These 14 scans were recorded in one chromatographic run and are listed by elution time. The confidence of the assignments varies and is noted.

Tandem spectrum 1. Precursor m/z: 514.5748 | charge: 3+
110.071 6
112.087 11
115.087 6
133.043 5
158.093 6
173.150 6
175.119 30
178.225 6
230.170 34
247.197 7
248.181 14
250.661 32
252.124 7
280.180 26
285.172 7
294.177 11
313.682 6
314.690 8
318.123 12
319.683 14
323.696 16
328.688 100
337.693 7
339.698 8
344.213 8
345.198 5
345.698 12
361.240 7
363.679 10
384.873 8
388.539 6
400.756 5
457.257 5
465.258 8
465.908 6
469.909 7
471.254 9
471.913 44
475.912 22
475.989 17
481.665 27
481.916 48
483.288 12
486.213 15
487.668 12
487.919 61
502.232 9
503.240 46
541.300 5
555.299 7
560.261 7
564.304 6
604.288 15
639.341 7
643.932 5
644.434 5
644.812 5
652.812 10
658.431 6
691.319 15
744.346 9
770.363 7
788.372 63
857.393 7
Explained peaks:
immonium R-NH3 112.087
immonium C(cam) 133.043
y1-NH3 158.093
y1 175.119
cleaved tag 230.170
b3++ 250.661
y4++ 252.124
b4-H2O++ 285.172
b4++ 294.177
y2-NH3 318.123
b5-H3PO4++ 328.688
b2 344.213
b8-H3PO4++ 471.254
precursor-H3PO4+++ 481.916
b3-NH3 483.288
y4-NH3 486.213
y4 503.240
b10-H3PO4++ 555.299
b9-NH3++ 560.261
y5 604.288
y6 691.319
y7-H2O 770.363
y7 788.372
y8-H3PO4 857.393
Candidates:
  (+229.16)-GGRSS(+79.97)PSTPAC(+57.02)R 90%
  (+229.16)-GGRS(+79.97)SPSTPAC(+57.02)R 10%
Same sequence; the site is what is uncertain.
Theoretical neutral mass: 1540.7020 Da | Precursor error: +0.3 ppm | Backbone bonds with an ion: 8 of 11

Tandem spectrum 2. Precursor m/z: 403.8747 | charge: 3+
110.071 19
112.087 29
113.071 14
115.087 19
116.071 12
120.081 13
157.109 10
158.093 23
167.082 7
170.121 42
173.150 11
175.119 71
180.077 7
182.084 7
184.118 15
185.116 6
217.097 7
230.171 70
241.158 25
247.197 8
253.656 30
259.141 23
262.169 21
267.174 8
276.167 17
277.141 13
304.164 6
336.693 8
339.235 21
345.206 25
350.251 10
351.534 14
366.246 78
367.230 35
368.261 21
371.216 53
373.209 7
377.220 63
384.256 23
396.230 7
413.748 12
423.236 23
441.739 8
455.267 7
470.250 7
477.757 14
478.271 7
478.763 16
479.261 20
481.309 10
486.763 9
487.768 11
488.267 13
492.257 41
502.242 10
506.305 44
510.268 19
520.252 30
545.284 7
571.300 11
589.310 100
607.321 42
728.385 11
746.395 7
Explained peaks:
immonium H 110.071
immonium R-NH3 112.087
immonium F 120.081
y1-H2O 157.109
y1-NH3 158.093
y1 175.119
b1++ 184.118
cleaved tag 230.171
b2-NH3++ 253.656
y2-NH3 259.141
b2++ 262.169
y2 276.167
a1 339.235
b4-H3PO4++ 345.206
b1 367.230
precursor-H3PO4+++ 371.216
y6-H3PO4++ 373.209
y3 423.236
y4-H3PO4 492.257
b2-NH3 506.305
y5-H3PO4 589.310
Candidates:
  (+229.16)-HRPS(+79.97)FTR 98%
Theoretical neutral mass: 1208.6018 Da | Precursor error: +0.4 ppm | Backbone bonds with an ion: 5 of 6

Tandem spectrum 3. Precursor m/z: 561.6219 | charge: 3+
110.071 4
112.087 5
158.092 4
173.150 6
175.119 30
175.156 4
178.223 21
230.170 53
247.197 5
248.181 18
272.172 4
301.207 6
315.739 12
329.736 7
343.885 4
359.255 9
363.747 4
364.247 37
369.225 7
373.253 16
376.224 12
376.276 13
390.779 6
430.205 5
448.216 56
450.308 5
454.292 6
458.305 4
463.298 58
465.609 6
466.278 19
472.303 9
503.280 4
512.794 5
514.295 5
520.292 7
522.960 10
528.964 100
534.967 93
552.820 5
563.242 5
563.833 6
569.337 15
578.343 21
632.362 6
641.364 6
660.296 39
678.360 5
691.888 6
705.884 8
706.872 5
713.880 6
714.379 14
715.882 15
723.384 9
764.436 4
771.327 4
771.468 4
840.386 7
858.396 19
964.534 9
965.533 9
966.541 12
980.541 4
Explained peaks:
immonium R-NH3 112.087
y1-NH3 158.092
y1 175.119
cleaved tag 230.170
b1 301.207
b2++ 329.736
b3-H3PO4++ 364.247
y4-H2O 430.205
y4 448.216
b5-H3PO4++ 463.298
b5-H2O++ 503.280
precursor-H3PO4+++ 528.964
y5 563.242
b7-H3PO4++ 569.337
b9-H3PO4++ 641.364
y6 660.296
b10-H3PO4++ 705.884
y8-H2O 840.386
y8 858.396
Candidates:
  (+229.16)-AK(+229.16)S(+79.97)PTPDGSER 95%
  (+229.16)-AK(+229.16)SPT(+79.97)PDGSER 5%
Same sequence; the site is what is uncertain.
Theoretical neutral mass: 1681.8442 Da | Precursor error: -0.2 ppm | Backbone bonds with an ion: 7 of 10

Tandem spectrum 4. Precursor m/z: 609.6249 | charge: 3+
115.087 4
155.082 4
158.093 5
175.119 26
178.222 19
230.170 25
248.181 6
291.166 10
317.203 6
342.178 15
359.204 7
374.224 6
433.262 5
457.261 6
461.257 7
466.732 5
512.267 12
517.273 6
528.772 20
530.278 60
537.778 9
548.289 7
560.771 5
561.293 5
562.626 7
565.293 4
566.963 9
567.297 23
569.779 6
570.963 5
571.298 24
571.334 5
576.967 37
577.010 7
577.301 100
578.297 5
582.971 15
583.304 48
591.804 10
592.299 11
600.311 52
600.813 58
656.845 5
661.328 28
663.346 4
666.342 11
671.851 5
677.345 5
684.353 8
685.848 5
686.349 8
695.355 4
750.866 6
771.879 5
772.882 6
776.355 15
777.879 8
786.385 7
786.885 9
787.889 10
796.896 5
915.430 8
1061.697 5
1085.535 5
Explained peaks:
y1-NH3 158.093
y1 175.119
cleaved tag 230.170
b1 317.203
y3-NH3 342.178
y3 359.204
b2 374.224
a3 433.262
b3 461.257
y9++ 466.732
y5 517.273
b4-H3PO4 530.278
precursor-H3PO4+++ 576.967
y12++ 600.311
y12++ M+1 600.813
y7 661.328
b6-H3PO4 684.353
b13-H3PO4++ 685.848
b13-H3PO4++ M+1 686.349
y8 776.355
y9-NH3 915.430
y11-NH3 1085.535
Candidates:
  (+229.16)-SGSS(+79.97)PGLRDGSGTPSR 98%
Theoretical neutral mass: 1825.8523 Da | Precursor error: +0.3 ppm | Backbone bonds with an ion: 10 of 15

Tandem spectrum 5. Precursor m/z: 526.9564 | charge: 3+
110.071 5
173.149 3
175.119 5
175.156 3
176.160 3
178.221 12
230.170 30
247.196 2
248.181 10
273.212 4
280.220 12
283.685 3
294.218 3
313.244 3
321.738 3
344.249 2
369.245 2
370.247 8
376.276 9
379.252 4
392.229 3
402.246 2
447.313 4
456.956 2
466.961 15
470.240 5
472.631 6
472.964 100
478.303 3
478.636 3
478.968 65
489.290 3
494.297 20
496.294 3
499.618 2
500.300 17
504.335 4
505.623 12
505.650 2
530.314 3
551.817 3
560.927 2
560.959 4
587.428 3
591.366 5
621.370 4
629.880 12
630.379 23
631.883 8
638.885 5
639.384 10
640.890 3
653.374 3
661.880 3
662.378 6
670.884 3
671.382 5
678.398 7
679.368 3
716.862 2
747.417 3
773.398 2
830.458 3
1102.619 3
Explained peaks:
cleaved tag 230.170
b1++ 294.218
y1 376.276
b3-H3PO4++ 402.246
y2 447.313
precursor-H3PO4+++ 494.297
y3 504.335
precursor-CH4SO+++ 505.623
b1 587.428
y4 591.366
y5 678.398
y6-H3PO4 747.417
Candidates:
  (+229.16)-K(+229.16)M(+15.99)S(+79.97)SSGAK(+229.16) 90%
Theoretical neutral mass: 1577.8457 Da | Precursor error: +1.1 ppm | Backbone bonds with an ion: 6 of 7

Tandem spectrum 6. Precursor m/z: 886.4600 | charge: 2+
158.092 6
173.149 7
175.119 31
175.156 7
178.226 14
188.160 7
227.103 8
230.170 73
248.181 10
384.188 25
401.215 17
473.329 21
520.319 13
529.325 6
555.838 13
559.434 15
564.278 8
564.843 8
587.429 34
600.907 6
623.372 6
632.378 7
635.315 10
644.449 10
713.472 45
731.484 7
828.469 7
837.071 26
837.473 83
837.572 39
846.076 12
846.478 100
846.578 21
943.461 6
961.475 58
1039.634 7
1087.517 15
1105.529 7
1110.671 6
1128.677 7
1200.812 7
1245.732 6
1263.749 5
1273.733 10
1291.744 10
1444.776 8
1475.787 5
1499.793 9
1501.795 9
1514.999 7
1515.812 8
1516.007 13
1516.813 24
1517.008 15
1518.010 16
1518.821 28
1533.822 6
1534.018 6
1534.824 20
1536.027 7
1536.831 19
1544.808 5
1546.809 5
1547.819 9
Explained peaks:
y1-NH3 158.092
y1 175.119
cleaved tag 230.170
y3-NH3 384.188
y3 401.215
b6-H3PO4++ 520.319
b7-H3PO4++ 555.838
a1 559.434
y4 564.278
b1 587.429
y5 635.315
b2 644.449
b3-H3PO4 713.472
precursor-H3PO4++ 837.473
y8-H2O 943.461
y8 961.475
b6-H3PO4 1039.634
y10-H3PO4 1087.517
b7-H3PO4 1110.671
b8-H3PO4 1273.733
Candidates:
  (+229.16)-K(+229.16)GS(+79.97)PTQAYPER 95%
Theoretical neutral mass: 1770.9071 Da | Precursor error: -1.0 ppm | Backbone bonds with an ion: 7 of 10

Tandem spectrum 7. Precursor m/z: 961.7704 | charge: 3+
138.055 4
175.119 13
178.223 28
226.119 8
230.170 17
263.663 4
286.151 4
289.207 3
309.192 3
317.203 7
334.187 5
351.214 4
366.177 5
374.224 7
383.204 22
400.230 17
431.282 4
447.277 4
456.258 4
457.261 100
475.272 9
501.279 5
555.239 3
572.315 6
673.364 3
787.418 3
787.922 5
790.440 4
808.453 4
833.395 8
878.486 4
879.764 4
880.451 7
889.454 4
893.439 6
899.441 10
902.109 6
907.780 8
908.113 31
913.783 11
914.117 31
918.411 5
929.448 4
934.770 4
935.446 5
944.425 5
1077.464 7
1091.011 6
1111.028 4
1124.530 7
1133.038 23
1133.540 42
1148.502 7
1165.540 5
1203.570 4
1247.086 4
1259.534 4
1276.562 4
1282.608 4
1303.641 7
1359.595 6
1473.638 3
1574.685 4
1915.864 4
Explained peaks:
y1 175.119
cleaved tag 230.170
y2-NH3 286.151
a1 289.207
b1 317.203
internal-PPR 351.214
b2 374.224
y3-NH3 383.204
y3 400.230
a3 447.277
b3-H2O 457.261
b3 475.272
y4 501.279
y6 673.364
b6-NH3 808.453
y7 833.395
y8-H2O 944.425
y9 1077.464
y10 1148.502
y11-NH3 1259.534
y11 1276.562
y12-CH4SO 1359.595
y13-CH4SO 1473.638
y14-CH4SO 1574.685
Candidates:
  (+229.16)-SGTPPRPGS(+79.97)VTNM(+15.99)QADEC(+57.02)TATPQR 40%
  (+229.16)-SGT(+79.97)PPRPGSVTNM(+15.99)QADEC(+57.02)TATPQR 30%
  (+229.16)-SGTPPRPGSVT(+79.97)NM(+15.99)QADEC(+57.02)TATPQR 30%
Same sequence; the site is what is uncertain.

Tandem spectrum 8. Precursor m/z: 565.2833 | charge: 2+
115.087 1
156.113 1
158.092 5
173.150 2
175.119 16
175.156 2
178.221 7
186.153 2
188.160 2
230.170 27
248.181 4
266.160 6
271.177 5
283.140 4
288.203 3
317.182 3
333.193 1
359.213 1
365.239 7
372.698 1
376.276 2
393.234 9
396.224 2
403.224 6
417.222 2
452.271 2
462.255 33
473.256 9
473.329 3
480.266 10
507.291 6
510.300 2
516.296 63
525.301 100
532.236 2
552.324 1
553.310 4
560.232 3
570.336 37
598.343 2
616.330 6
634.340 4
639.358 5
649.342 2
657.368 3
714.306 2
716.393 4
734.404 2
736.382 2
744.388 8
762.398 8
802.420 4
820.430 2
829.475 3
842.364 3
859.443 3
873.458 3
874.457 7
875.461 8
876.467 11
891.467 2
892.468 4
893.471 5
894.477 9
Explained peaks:
y1-NH3 158.092
y1 175.119
cleaved tag 230.170
y2-NH3 271.177
internal-PGQ 283.140
y2 288.203
a1 365.239
b1 393.234
internal-PGQL 396.224
b2-H3PO4 462.255
precursor-H3PO4++ 516.296
a2 532.236
y5-NH3 553.310
b2 560.232
y5 570.336
b4-H3PO4 616.330
y6-H3PO4 639.358
b4 714.306
b5-H3PO4 744.388
b5 842.364
Candidates:
  (+229.16)-YS(+79.97)PGQLR 99%
Theoretical neutral mass: 1128.5532 Da | Precursor error: -1.0 ppm | Backbone bonds with an ion: 5 of 6

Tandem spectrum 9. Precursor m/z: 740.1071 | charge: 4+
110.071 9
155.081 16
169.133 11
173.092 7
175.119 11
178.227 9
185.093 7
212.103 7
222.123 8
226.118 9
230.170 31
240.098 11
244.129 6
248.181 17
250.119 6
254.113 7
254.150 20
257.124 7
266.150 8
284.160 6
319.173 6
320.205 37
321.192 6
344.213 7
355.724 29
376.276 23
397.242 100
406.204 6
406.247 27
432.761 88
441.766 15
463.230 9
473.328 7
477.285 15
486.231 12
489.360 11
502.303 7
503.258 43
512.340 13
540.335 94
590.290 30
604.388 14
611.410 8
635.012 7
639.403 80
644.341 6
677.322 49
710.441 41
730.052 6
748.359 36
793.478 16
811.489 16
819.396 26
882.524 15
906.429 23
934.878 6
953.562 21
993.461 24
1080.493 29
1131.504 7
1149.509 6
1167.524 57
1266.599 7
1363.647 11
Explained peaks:
internal-GP 155.081
internal-AT 173.092
y1 175.119
internal-SP 185.093
internal-ATA-H2O 226.118
cleaved tag 230.170
internal-ATA 244.129
internal-GPV 254.150
internal-PVS-H2O 266.150
internal-PVS 284.160
y3 319.173
b2 344.213
y4 406.204
y5-NH3 486.231
y5 503.258
a4 512.340
b4 540.335
y6 590.290
a5 611.410
b5 639.403
y7 677.322
b6 710.441
y8 748.359
b7-H2O 793.478
b7 811.489
y9 819.396
b8 882.524
y10 906.429
b9 953.562
y11 993.461
y12 1080.493
y13-H2O 1149.509
y13 1167.524
y14 1266.599
y15 1363.647
Candidates:
  (+229.16)-GGPVVATAASTAGGTS(+79.97)PVSSSSAASSPSSGR 40%
  (+229.16)-GGPVVATAAS(+79.97)TAGGTSPVSSSSAASSPSSGR 35%
  (+229.16)-GGPVVATAAST(+79.97)AGGTSPVSSSSAASSPSSGR 15%
  (+229.16)-GGPVVATAASTAGGT(+79.97)SPVSSSSAASSPSSGR 5%
Same sequence; the site is what is uncertain.

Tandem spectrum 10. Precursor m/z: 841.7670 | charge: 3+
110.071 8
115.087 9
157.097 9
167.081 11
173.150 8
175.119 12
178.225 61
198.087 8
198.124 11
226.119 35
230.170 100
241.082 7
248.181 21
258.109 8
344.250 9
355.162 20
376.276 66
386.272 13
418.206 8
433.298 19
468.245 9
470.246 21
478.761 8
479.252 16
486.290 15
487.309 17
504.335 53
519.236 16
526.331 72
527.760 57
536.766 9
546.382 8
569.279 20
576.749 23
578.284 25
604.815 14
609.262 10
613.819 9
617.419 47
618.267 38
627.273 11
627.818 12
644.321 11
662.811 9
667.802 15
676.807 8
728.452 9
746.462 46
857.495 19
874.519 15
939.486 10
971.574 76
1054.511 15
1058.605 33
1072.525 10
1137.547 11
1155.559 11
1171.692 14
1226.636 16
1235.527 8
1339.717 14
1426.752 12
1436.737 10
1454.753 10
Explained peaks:
internal-PQ-CO 198.124
internal-PQ 226.119
cleaved tag 230.170
internal-QE 258.109
internal-PQE 355.162
y1 376.276
b1 386.272
b5++ 418.206
internal-PQEL 468.245
b7-H3PO4++ 470.246
y6++ 486.290
y2-NH3 487.309
y2 504.335
b7++ 519.236
b3-H3PO4 526.331
b8-H3PO4++ 527.760
b8++ 576.749
b9-H3PO4++ 578.284
y3 617.419
b9-H2O++ 618.267
b9++ 627.273
b10-H3PO4++ 627.818
b10-H2O++ 667.802
b10++ 676.807
y4-H2O 728.452
y4 746.462
y5-NH3 857.495
y5 874.519
b7-H3PO4 939.486
y6 971.574
b8-H3PO4 1054.511
y7 1058.605
b9-H3PO4 1155.559
y8 1171.692
b9-H2O 1235.527
b12-H3PO4 1454.753
Candidates:
  (+229.16)-RAS(+79.97)PNSDDTVLSPQELQK(+229.16) 95%
Theoretical neutral mass: 2522.2783 Da | Precursor error: +0.3 ppm | Backbone bonds with an ion: 13 of 17

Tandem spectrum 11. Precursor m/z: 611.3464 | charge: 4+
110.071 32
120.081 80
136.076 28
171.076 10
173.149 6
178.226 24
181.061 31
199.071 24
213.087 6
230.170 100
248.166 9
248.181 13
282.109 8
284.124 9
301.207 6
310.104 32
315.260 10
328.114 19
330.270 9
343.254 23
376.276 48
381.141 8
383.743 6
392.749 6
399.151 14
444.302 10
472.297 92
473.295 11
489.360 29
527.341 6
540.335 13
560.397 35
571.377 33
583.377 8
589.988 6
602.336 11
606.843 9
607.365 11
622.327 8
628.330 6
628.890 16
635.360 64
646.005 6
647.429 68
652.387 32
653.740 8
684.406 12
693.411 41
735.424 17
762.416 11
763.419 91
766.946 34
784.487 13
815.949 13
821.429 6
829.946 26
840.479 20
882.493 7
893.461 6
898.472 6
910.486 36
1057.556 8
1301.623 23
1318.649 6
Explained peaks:
immonium H 110.071
immonium F 120.081
immonium Y 136.076
cleaved tag 230.170
a1 315.260
b1 343.254
y1 376.276
y5-H2O++ 383.743
y5++ 392.749
a2 444.302
b2 472.297
internal-DK(+229.16) 473.295
y2 489.360
y3 560.397
y6++ 571.377
internal-EDK(+229.16) 602.336
precursor-H2O++++ 606.843
a3 607.365
b11+++ 628.330
y7++ 628.890
b3 635.360
y4 647.429
y8-H2O++ 684.406
y8++ 693.411
a4 735.424
b4 763.419
y9++ 766.946
y5 784.487
b9-NH3++ 821.429
b9++ 829.946
y10++ 840.479
a5 882.493
b5-NH3 893.461
b10++ 898.472
b5 910.486
b6 1057.556
b8 1301.623
Candidates:
  (+229.16)-IEYQFFEDK(+229.16)HSAIK(+229.16) 99%
Theoretical neutral mass: 2441.3563 Da | Precursor error: +0.1 ppm | Backbone bonds with an ion: 13 of 13

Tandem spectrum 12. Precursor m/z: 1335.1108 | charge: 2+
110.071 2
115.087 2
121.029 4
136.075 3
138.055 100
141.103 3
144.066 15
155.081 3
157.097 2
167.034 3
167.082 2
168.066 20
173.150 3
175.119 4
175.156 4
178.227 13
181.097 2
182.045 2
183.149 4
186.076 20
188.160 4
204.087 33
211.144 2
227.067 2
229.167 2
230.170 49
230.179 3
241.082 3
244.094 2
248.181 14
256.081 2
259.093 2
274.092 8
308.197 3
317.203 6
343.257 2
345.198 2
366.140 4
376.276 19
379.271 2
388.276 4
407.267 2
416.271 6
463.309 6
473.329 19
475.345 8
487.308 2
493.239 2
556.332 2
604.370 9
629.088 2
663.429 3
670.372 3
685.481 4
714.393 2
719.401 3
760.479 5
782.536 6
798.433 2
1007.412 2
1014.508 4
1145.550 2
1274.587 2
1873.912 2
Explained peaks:
immonium Y 136.075
cleaved tag 230.170
b1 317.203
y1 376.276
a2 388.276
b2 416.271
y2 473.329
b3 487.308
b4-H3PO4 556.332
y3 604.370
b5-H3PO4 670.372
y4 719.401
b6-H3PO4 798.433
b8-H3PO4 1014.508
b9-H3PO4 1145.550
b10-H3PO4 1274.587
Candidates:
  (+229.16)-SVAS(+79.97)NQSEMEYSSLQDMPK(+229.16) 85%
  (+229.16)-SVASNQS(+79.97)EMEYSSLQDMPK(+229.16) 10%
Same sequence; the site is what is uncertain.
Theoretical neutral mass: 2668.2167 Da | Precursor error: -3.6 ppm | Backbone bonds with an ion: 7 of 18

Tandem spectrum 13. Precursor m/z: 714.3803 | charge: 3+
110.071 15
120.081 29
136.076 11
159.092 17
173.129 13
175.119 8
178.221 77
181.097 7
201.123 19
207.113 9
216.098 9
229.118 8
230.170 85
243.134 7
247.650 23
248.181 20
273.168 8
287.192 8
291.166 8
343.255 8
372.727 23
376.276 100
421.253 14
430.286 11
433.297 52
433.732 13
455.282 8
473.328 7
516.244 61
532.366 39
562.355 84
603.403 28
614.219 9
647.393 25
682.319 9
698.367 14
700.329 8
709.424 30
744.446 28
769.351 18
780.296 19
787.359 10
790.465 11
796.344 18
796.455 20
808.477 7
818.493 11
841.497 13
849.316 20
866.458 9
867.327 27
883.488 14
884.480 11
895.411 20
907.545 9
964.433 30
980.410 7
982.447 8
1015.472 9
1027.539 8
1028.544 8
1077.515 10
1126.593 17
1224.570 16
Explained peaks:
cleaved tag 230.170
y1 376.276
y2 433.297
b3-H3PO4 455.282
y3 532.366
y4 603.403
b5-H3PO4 698.367
b5 796.344
y6 818.493
b6 895.411
b7-H2O 964.433
b7 982.447
b8-H2O 1077.515
b9-H3PO4 1126.593
b9 1224.570
Candidates:
  (+229.16)-VGS(+79.97)QDVSLEVSQAVGK(+229.16) 99%
Theoretical neutral mass: 2140.1183 Da | Precursor error: +0.4 ppm | Backbone bonds with an ion: 9 of 15

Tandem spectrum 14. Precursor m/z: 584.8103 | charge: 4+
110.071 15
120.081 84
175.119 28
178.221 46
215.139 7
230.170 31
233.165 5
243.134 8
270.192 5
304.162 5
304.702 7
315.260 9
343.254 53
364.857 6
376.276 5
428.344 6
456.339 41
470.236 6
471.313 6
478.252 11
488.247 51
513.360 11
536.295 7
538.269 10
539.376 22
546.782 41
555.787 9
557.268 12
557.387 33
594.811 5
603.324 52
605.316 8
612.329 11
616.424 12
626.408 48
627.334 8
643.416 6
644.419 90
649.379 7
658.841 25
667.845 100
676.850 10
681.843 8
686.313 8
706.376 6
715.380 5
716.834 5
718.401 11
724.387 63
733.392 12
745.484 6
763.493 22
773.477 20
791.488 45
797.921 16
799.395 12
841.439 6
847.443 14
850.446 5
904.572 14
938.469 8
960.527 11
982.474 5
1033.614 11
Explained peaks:
immonium H 110.071
immonium F 120.081
y1 175.119
internal-IT 215.139
cleaved tag 230.170
internal-LE 243.134
internal-RL 270.192
y2 304.162
a1 315.260
b1 343.254
a2 428.344
b2 456.339
y4-H2O 470.236
y8-H3PO4++ 478.252
y4 488.247
internal-ELHR 536.295
b3-H2O 539.376
y9-H3PO4++ 546.782
y5-H3PO4 557.268
b3 557.387
y10-H3PO4++ 603.324
a4 616.424
b4-H2O 626.408
b4 644.419
y11-H3PO4++ 667.845
y6-H3PO4 686.313
y11++ 716.834
y12-H3PO4++ 724.387
a5 763.493
b5-H2O 773.477
b5 791.488
y13-H3PO4++ 797.921
y7-H3PO4 799.395
y14-H3PO4++ 841.439
b6 904.572
b7 1033.614
Candidates:
  (+229.16)-LITSFLELHRLES(+79.97)PSER 98%
Theoretical neutral mass: 2335.2140 Da | Precursor error: -0.8 ppm | Backbone bonds with an ion: 10 of 16

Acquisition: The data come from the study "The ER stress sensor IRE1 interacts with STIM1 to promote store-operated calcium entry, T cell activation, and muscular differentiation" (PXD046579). Sample: Mus musculus. Phosphoproteomic comparison of IRE1 knockout mouse embryonic fibroblasts with knockout cells re-expressing HA-tagged IRE1, grown in 25 mM glucose medium. Biological replicates of both genotypes were TMT-labelled, pooled and analysed in a single multiplexed run after phosphopeptide enrichment. Sample details: strain: mouse embryonic fibroblasts; material: cells; medium: 25 mM glucose medium; extract: Fe-NTA phosphopeptide enrichment; mixed genotypes: IRE1 knockout and IRE1 knockout with IRE1-HA re-expression. Proteins were subjected to digestion with trypsin. Mass spectrometer Orbitrap Fusion Lumos, fragmentation HCD.